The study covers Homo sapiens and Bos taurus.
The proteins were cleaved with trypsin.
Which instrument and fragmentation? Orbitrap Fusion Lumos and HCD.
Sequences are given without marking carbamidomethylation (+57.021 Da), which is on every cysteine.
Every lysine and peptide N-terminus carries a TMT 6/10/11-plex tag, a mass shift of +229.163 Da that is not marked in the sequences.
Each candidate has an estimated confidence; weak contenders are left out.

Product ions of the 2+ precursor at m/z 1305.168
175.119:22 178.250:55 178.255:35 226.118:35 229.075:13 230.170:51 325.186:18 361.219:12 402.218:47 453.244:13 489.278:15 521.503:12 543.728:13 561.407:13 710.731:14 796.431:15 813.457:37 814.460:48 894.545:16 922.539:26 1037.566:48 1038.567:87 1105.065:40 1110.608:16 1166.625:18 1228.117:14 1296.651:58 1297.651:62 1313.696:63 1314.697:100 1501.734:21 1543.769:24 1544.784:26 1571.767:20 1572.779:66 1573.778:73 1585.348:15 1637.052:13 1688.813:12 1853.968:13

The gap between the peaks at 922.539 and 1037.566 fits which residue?
The peaks are 115.027 apart, matching aspartate (D) with residue mass 115.027.

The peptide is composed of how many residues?
It has 20 residues.

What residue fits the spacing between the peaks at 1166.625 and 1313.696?
Peak-to-peak difference 147.071; matches phenylalanine (F), residue mass 147.068.

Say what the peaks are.
| m/z | ion |
|---|---|
| 1314.697 | y12+i |
| 1038.567 | y9 |
| 1573.778 | y15+i |
| 1572.779 | y15 |
| 1313.696 | y12 |
| 1297.651 | b8+i |
| 1296.651 | b8 |
| 230.170 | tag ion |
| 1037.566 | b5 |
| 402.218 | b2 |
| 813.457 | y7 |
| 226.118 | internal PQ |
| 922.539 | b4 |
| 1544.784 | a11+i |
| 1543.769 | a11 |
| 175.119 | y1 |
| 1571.767 | b11 |
| 325.186 | internal PQV |
| 1166.625 | y11 |
| 894.545 | a4 |
| 489.278 | y4 |
| 796.431 | y7-NH3 |
| 453.244 | internal QPQV |
| 361.219 | y3 |

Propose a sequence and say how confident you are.
GDYKDSGDFGAPQPQVQSVR (confidence 0.99)

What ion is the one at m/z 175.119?
mz=175.119; ion=y1; description=the last residue (R), charge 1+

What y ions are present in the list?
y1, y3, y4, y7, y9, y11, y12 and y15.